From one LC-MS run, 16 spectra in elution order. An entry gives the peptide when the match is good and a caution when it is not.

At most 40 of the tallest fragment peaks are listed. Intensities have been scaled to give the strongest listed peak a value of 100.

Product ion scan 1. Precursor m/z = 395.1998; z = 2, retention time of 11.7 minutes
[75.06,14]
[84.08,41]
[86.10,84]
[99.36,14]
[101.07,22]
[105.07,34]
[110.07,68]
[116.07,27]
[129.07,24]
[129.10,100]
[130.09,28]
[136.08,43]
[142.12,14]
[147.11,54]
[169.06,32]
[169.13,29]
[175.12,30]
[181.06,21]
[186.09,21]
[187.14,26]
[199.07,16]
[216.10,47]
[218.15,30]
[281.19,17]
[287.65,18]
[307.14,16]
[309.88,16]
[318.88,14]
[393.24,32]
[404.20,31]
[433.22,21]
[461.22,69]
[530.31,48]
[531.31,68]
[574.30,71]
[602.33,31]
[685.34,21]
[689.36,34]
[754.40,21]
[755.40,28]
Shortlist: {"SQIGPC(cam)K": 0.99}
Calculated monoisotopic mass: 788.3851 Da | Error: -0.0 ppm | Bonds covered: 5 of 6 | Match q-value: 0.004
Peak identities:
- 84.08: imm. K-NH3
- 86.10: imm. L/I
- 101.07: imm. Q
- 129.10: y1-H2O
- 130.09: y1-NH3
- 147.11: y1
- 199.07: b2-NH3
- 216.10: b2
- 287.65: y5^2
- 307.14: y2
- 404.20: y3
- 461.22: y4
- 574.30: y5
- 685.34: y6-NH3

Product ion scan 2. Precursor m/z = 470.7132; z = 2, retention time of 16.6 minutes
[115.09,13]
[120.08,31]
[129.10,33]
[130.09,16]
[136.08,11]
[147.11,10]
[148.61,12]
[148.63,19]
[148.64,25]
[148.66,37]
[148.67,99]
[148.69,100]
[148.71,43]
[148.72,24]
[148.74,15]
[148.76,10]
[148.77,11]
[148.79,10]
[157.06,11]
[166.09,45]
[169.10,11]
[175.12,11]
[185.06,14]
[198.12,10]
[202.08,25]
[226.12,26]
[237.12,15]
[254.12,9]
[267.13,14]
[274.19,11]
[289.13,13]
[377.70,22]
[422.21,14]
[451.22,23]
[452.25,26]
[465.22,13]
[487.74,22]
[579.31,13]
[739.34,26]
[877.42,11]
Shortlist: {"SNC(cam)KPSTF": 0.99}
Calculated monoisotopic mass: 939.4120 Da | Error: -0.2 ppm | Bonds covered: 5 of 7 | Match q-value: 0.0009 | Source protein: 26S proteasome non-ATPase regulatory subunit 1 (PSMD1, Q99460)
Peak identities:
- 120.08: imm. F
- 166.09: y1
- 185.06: b2-NH3
- 202.08: b2
- 267.13: y2
- 451.22: y4
- 579.31: y5
- 739.34: y6

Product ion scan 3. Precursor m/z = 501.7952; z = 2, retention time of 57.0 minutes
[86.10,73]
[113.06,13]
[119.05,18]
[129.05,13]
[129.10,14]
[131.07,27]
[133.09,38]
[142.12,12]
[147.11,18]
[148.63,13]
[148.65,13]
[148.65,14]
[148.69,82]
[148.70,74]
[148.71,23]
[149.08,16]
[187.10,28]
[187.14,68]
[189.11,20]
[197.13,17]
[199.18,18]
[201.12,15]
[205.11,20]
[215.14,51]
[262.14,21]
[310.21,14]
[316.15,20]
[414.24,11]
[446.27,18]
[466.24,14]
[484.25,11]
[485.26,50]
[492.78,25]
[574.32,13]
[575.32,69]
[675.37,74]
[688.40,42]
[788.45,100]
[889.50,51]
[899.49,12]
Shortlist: {"LTLTQAIDK": 0.99}
Calculated monoisotopic mass: 1001.5757 Da | Error: +0.1 ppm | Bonds covered: 7 of 8 | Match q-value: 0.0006 | Source protein: Leucine--tRNA ligase, cytoplasmic (LARS1, Q9P2J5)
Peak identities:
- 86.10: imm. L/I
- 129.10: y1-H2O
- 147.11: y1
- 187.14: a2
- 197.13: b2-H2O
- 215.14: b2
- 262.14: y2
- 310.21: b3-H2O
- 414.24: int LTQA
- 446.27: y4
- 574.32: y5
- 675.37: y6
- 788.45: y7
- 889.50: y8

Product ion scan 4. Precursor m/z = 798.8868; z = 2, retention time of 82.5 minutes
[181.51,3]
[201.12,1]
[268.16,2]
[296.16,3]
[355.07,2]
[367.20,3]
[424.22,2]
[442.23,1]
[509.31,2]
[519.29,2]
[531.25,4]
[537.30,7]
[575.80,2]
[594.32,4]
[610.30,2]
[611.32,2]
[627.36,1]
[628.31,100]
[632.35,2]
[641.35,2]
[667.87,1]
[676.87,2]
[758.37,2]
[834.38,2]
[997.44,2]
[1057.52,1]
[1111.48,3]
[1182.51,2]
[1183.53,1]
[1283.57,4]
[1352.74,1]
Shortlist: {"LSITANYTDQWER": 0.90}
Calculated monoisotopic mass: 1595.7580 Da | Error: +0.7 ppm | Bonds covered: 6 of 12 | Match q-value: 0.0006 | Source protein: Methionine--tRNA ligase, cytoplasmic (MARS1, P56192)
Peak identities:
- 201.12: b2
- 834.38: y6
- 997.44: y7
- 1111.48: y8
- 1182.51: y9
- 1283.57: y10

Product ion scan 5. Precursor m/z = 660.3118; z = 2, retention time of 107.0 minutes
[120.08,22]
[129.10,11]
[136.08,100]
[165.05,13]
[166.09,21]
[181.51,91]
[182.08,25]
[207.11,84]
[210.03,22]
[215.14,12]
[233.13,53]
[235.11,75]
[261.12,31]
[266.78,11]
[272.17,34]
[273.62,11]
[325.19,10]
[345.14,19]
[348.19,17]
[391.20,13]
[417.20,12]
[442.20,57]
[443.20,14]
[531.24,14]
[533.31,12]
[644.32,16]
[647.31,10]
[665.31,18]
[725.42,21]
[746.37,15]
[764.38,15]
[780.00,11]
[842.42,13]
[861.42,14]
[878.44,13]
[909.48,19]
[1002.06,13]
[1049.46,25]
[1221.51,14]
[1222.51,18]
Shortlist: {"SFITTDVNPYY": 0.99}
Calculated monoisotopic mass: 1318.6081 Da | Error: +0.7 ppm | Bonds covered: 7 of 10 | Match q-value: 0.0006 | Source protein: Leucine--tRNA ligase, cytoplasmic (LARS1, Q9P2J5)
Peak identities:
- 120.08: imm. F
- 136.08: imm. Y
- 182.08: y1
- 207.11: a2
- 215.14: int IT
- 233.13: int PY-CO
- 235.11: b2
- 261.12: int PY
- 345.14: y2
- 348.19: b3
- 417.20: int TTDV
- 442.20: y3
- 647.31: b6-H2O
- 665.31: b6
- 746.37: b7-H2O
- 764.38: b7
- 878.44: b8

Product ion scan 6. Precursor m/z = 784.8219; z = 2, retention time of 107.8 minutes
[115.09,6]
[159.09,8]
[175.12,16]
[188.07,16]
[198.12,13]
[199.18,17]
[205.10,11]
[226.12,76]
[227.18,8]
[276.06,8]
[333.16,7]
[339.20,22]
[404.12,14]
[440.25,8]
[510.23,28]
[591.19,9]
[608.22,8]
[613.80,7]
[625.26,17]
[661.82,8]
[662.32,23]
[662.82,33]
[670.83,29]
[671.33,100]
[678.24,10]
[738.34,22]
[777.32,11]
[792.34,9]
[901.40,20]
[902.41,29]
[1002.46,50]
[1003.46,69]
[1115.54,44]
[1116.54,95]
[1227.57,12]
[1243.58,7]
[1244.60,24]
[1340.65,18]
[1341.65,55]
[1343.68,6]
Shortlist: {"SSDEC(cam)VVALC(cam)DQW": 0.90}
Calculated monoisotopic mass: 1567.6283 Da | Error: +0.6 ppm | Bonds covered: 5 of 12 | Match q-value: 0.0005 | Source protein: Leucine--tRNA ligase, cytoplasmic (LARS1, Q9P2J5)
Peak identities:
- 159.09: imm. W
- 205.10: y1
- 333.16: y2
- 591.19: y4-NH3
- 608.22: y4
- 678.24: b6
- 777.32: b7
- 792.34: y6

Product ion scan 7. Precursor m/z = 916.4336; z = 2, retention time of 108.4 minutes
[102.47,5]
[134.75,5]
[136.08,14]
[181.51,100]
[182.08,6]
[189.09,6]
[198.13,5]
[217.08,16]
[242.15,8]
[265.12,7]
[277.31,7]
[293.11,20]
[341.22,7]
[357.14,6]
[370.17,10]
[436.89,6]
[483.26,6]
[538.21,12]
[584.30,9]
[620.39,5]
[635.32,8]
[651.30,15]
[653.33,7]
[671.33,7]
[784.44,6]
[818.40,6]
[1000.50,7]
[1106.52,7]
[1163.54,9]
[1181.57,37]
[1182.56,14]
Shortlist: {"YESSALPSGQLTSLSEY": 0.90}
Calculated monoisotopic mass: 1830.8523 Da | Error: +0.2 ppm | Bonds covered: 4 of 16 | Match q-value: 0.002 | Source protein: Heat shock protein 75 kDa, mitochondrial (TRAP1, Q12931)
Peak identities:
- 136.08: imm. Y
- 182.08: y1
- 265.12: a2
- 293.11: b2
- 370.17: int PSGQ
- 483.26: int PSGQL
- 538.21: b5
- 584.30: int PSGQLT
- 651.30: b6
- 1163.54: y11-H2O
- 1181.57: y11

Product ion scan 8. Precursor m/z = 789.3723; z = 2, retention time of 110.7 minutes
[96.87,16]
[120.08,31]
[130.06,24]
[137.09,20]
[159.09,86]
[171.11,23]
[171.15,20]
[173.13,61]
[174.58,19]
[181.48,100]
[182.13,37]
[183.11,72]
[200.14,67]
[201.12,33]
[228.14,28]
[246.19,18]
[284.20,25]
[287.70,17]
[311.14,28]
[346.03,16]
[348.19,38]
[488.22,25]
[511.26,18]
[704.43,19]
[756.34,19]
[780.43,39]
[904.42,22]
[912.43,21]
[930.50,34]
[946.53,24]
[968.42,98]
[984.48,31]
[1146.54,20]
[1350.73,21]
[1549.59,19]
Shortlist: {"SIFYVPDMKPSM(ox)F": 0.55, "SIFYVPDM(ox)KPSMF": 0.30}
Positional isomers that this scan does not fully resolve.
Peak identities, assuming the first:
- 120.08: imm. F
- 173.13: a2
- 183.11: b2-H2O
- 201.12: b2
- 348.19: b3
- 511.26: b4
- 756.34: y6
- 904.42: y8-CH4SO
- 968.42: y8

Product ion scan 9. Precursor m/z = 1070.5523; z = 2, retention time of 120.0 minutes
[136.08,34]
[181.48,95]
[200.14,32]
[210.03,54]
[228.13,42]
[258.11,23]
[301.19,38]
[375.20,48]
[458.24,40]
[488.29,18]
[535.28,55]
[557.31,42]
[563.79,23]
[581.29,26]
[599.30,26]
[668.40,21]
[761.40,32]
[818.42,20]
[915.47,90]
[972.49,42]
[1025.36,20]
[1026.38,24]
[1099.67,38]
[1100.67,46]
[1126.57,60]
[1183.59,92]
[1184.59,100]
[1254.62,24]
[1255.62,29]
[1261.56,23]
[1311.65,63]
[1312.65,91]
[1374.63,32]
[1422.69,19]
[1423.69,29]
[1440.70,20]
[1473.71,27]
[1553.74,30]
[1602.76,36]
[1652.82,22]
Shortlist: {"LVM(ox)SYVAAVC(cam)GKGAEVNQVK with an M+1 precursor": 0.45}
Peak identities:
- 136.08: imm. Y
- 488.29: y4
- 1423.69: b14

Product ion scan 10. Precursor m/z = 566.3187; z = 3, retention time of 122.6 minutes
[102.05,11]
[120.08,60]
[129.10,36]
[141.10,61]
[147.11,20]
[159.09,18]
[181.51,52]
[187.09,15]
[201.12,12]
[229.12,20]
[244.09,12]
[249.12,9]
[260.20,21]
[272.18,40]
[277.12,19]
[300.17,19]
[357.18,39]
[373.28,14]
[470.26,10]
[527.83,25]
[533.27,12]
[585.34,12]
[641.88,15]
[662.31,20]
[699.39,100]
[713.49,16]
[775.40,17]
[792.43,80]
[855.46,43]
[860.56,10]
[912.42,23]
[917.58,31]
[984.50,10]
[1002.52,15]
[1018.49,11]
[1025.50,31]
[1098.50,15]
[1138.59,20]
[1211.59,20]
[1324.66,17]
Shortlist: {"LWDLDHGFAGVILIK": 0.99}
Calculated monoisotopic mass: 1695.9348 Da | Error: -0.3 ppm | Bonds covered: 12 of 14 | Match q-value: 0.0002 | Source protein: F-actin-capping protein subunit beta (CAPZB, P47756)
Peak identities:
- 120.08: imm. F
- 129.10: y1-H2O
- 147.11: y1
- 159.09: imm. W
- 201.12: int DL-CO
- 229.12: int DL
- 260.20: y2
- 272.18: a2
- 300.17: b2
- 373.28: y3
- 527.83: y10^2
- 585.34: y11^2
- 641.88: y12^2
- 699.39: y13^2
- 713.49: y7
- 792.43: y14^2
- 860.56: y8
- 917.58: y9
- 1211.59: b11
- 1324.66: b12

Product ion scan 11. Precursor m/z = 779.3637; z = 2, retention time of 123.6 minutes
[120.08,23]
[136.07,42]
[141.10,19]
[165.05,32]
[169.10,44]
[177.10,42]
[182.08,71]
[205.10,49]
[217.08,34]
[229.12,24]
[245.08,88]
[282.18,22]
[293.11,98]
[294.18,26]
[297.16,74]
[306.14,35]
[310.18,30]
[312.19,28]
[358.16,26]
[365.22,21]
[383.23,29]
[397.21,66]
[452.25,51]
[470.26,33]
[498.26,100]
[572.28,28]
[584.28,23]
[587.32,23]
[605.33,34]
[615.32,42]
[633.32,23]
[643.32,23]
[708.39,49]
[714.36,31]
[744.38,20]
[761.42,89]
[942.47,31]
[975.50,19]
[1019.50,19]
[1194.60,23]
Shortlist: {"GFTPAQFQAALDEY": 0.75}
Peak identities:
- 120.08: imm. F
- 136.07: imm. Y
- 177.10: a2
- 182.08: y1
- 205.10: b2
- 293.11: y2-H2O
- 297.16: int PAQ
- 306.14: b3
- 358.16: int LDE
- 572.28: int PAQFQ
- 584.28: b6-H2O
- 643.32: int PAQFQA
- 1019.50: b10

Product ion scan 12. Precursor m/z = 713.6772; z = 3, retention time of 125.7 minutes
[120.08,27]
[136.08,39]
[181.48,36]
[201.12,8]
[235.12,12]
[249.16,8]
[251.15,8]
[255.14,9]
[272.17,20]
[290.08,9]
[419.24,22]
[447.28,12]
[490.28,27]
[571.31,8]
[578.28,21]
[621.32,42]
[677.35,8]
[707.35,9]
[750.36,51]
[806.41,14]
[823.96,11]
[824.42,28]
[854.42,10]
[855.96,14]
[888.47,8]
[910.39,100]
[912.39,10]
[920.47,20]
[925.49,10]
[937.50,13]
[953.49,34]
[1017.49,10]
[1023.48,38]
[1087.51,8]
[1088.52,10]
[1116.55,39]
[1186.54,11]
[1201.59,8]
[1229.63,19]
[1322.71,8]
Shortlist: {"VPHIPFDFYLC(cam)EMAFPR": 0.99}
Calculated monoisotopic mass: 2138.0118 Da | Error: -0.9 ppm | Bonds covered: 9 of 16 | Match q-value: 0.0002 | Source protein: Interleukin enhancer-binding factor 2 (ILF2, Q12905)
Peak identities:
- 120.08: imm. F
- 136.08: imm. Y
- 235.12: int PH
- 251.15: int HI
- 255.14: y2-NH3
- 272.17: y2
- 290.08: int C(cam)E
- 419.24: y3
- 447.28: b4
- 490.28: y4
- 621.32: y5
- 707.35: int PHIPFD
- 750.36: y6
- 910.39: y7
- 925.49: a8
- 953.49: b8
- 1023.48: y8
- 1116.55: b9
- 1186.54: y9
- 1229.63: b10

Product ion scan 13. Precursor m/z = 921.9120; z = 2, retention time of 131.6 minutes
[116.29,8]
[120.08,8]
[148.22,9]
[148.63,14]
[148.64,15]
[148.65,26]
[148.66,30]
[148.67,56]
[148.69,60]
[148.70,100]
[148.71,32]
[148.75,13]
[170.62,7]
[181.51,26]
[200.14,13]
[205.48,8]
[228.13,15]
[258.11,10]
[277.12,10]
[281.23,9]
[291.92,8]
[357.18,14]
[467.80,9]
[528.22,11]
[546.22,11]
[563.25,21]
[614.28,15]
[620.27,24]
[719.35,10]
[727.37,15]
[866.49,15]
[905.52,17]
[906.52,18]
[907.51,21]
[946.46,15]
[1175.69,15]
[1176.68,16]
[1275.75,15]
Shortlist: {"NLEQEISFDFGPNGEF": 0.90}
Calculated monoisotopic mass: 1841.8108 Da | Error: -0.7 ppm | Bonds covered: 6 of 15 | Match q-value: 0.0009 | Source protein: Glucosidase 2 subunit beta (PRKCSH, P14314)
Peak identities:
- 120.08: imm. F
- 200.14: a2
- 228.13: b2
- 277.12: y2-H2O
- 357.18: b3
- 546.22: y5-NH3
- 563.25: y5
- 614.28: b5
- 620.27: y6
- 727.37: b6

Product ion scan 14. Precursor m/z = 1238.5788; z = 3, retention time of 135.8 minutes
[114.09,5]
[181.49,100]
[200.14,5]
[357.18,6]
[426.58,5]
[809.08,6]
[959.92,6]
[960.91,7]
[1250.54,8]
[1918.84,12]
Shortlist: {"IQDLLGC(cam)YEQALELFPDDEVIC(cam)NSMGEHLFR with an M+2 precursor": 0.60}
Peak identities:
- 357.18: b3
- 959.92: y16^2
- 1250.54: y10
- 1918.84: y16

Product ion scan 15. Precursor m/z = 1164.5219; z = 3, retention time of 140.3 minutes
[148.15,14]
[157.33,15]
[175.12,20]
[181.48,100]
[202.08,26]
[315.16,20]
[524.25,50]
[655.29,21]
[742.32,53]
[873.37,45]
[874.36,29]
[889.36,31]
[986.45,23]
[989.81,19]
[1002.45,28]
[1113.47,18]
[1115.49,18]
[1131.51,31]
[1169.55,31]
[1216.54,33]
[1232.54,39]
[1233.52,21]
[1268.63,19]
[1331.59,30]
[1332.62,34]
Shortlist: {"SNLFEDATSALVTGQSYENMVTEIM(ox)SMGYER with an M+2 precursor": 0.70, "SNLFEDATSALVTGQSYENM(ox)VTEIMSMGYER with an M+2 precursor": 0.15}
Positional isomers that this scan does not fully resolve.
Source protein: UV excision repair protein RAD23 homolog B (RAD23B, P54727)
Peak identities, assuming the first:
- 175.12: y1
- 202.08: b2
- 315.16: b3
- 524.25: y4
- 655.29: y5
- 742.32: y6
- 889.36: y7
- 1002.45: y8
- 1113.47: y9-H2O
- 1232.54: y10
- 1331.59: y11
- 1332.62: b13-NH3

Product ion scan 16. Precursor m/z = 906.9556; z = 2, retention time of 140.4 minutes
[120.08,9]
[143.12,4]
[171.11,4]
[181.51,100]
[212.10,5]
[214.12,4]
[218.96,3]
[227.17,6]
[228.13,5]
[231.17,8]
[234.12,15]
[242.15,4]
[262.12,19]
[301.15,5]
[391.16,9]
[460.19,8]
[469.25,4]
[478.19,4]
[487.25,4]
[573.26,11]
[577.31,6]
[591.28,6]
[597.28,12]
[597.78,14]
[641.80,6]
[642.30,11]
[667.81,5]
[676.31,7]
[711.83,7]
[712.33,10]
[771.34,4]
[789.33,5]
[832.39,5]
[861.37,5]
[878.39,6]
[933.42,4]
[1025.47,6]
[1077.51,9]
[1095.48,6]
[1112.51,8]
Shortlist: {"NFESLSEAFSVASAAAVL": 0.90}
Calculated monoisotopic mass: 1811.8941 Da | Error: +1.4 ppm | Bonds covered: 8 of 17 | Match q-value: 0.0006 | Source protein: Dolichyl-diphosphooligosaccharide--protein glycosyltransferase subunit 2 (RPN2, P04844)
Peak identities:
- 120.08: imm. F
- 214.12: int AAA
- 231.17: y2
- 234.12: a2
- 242.15: int AAV
- 262.12: b2
- 301.15: int ASAA
- 391.16: b3
- 460.19: b4-H2O
- 478.19: b4
- 573.26: b5-H2O
- 591.28: b5
- 789.33: b7-H2O
- 861.37: b8-NH3
- 878.39: b8
- 1025.47: b9
- 1095.48: b10-NH3
- 1112.51: b10

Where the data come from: Origin (species): Homo sapiens. The study asks which post-translational modifications leucyl-tRNA synthetase (LARS) acquires when cells are stimulated with amino acids, linked to its lysosomal, mTORC1-activating role. FLAG-tagged LARS expressed in HEK293T cells was affinity-purified after 24 h amino acid starvation or after 1 h amino acid restimulation, and the LARS gel band was analysed for phosphorylation. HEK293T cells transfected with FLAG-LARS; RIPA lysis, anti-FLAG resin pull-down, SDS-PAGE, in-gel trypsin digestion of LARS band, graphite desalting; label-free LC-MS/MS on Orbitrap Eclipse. Sample conditions: strain: HEK293T; material: cells; genotype: overexpression of FLAG-tagged LARS; extract: anti-FLAG affinity purification, in-gel digest of LARS band. The proteins underwent trypsin digestion. Instrument for these spectra: Orbitrap Eclipse.